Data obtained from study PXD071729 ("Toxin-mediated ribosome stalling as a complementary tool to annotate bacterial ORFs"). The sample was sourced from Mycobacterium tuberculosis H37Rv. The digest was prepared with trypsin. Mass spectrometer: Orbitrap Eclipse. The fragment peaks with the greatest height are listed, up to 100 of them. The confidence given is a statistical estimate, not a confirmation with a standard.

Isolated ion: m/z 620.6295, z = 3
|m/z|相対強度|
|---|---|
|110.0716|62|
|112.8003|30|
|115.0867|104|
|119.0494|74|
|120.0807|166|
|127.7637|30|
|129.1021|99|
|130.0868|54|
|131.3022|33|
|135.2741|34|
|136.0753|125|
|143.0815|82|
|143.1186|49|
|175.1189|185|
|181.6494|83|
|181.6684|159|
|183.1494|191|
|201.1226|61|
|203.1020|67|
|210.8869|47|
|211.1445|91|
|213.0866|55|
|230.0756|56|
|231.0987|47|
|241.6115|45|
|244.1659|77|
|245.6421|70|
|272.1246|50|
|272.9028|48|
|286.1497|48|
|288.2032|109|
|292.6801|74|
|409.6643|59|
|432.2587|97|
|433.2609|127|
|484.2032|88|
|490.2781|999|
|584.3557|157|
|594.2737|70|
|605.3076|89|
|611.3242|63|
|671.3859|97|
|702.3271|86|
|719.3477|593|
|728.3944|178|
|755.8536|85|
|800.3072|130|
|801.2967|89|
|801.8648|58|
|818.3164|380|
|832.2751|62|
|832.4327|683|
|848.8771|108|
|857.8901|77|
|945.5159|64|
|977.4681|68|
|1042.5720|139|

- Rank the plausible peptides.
  AAETESDNPLINDPFAR
Posterior probability: 99%

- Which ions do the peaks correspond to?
  a2 (115.0867) | F immonium (120.0807) | b2 (143.0815) | y1 (175.1189) | int. PL-CO (183.1494) | int. ET-CO (203.1020) | int. PL (211.1445) | int. DP (213.0866) | int. DN (230.0756) | int. ET (231.0987) | y4++ (245.6421) | b3 (272.1246) | b5-H2O (484.2032) | y4 (490.2781) | y5 (605.3076) | y6-NH3 (702.3271) | y6 (719.3477) | b8-H2O (800.3072) | b8-NH3 (801.2967) | b8 (818.3164) | y7 (832.4327) | y8 (945.5159) | y9 (1042.5720)

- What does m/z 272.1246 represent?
  m/z: 272.1246 | Ion: b3 | Description: the first 3 residues (AAE), charge 1+